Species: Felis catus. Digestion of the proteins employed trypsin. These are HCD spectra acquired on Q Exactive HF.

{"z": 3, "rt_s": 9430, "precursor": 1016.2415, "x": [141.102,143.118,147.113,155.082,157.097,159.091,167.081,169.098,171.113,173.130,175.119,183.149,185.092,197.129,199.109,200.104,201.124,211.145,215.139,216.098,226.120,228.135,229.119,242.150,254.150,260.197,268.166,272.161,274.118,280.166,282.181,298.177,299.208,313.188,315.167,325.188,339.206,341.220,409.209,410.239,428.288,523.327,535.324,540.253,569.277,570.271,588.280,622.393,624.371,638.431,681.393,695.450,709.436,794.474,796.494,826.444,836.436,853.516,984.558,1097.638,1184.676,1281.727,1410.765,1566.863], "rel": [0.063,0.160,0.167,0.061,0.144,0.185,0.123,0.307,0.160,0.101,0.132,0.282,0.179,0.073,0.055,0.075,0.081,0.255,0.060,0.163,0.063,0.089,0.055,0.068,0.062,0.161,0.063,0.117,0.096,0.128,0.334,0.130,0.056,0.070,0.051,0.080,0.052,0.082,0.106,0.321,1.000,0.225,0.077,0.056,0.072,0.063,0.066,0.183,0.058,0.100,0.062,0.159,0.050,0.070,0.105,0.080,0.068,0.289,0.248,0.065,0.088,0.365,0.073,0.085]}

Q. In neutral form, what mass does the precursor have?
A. It is 3045.703 Da, since (m/z − 1.00728) × 3 gives that value.

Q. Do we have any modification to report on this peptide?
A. Nope.

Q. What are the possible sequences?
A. GLTPLAQIVSWSQVGVEPSIMGTGPIPAIK
Assignment confidence: secure

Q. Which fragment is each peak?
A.
428.288: y4
1281.727: y13
282.181: internal PLA
410.239: internal PLAQ
169.098: internal PA
853.516: y9
183.149: internal PL-CO
211.145: internal PL
984.558: y10
523.327: internal PLAQI
159.091: Imm-W
622.393: internal PLAQIV
185.092: internal PS
147.113: y1
216.098: internal SQ
260.197: y2
171.113: b2
143.118: a2
695.450: y7
157.097: internal VG
298.177: internal PSI
280.166: internal PSI-H2O
167.081: internal PS-H2O
272.161: b3
796.494: y8
173.130: internal SI-CO
638.431: y6
274.118: internal SW
228.135: internal QV
1184.676: y12
1566.863: y16
341.220: internal QIV
201.124: internal SI
535.324: b6-H2O
200.104: internal AQ
197.129: internal LT-H2O
1410.765: y14
794.474: b8
313.188: internal LAQ
242.150: internal QI
1097.638: y11
141.102: internal PA-CO
268.166: internal GPI
254.150: b3-H2O
681.393: b7
155.082: internal GP
215.139: internal LT
199.109: internal TP
229.119: internal VE
315.167: internal SQV

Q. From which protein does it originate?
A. Acetyl-CoA acetyltransferase 2 (HMGCLL1, A0ABI7Z4M2), residues 392 to 421.

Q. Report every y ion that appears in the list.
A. y1, y2, y4, y6, y7, y8, y9, y10, y11, y12, y13, y14 and y16.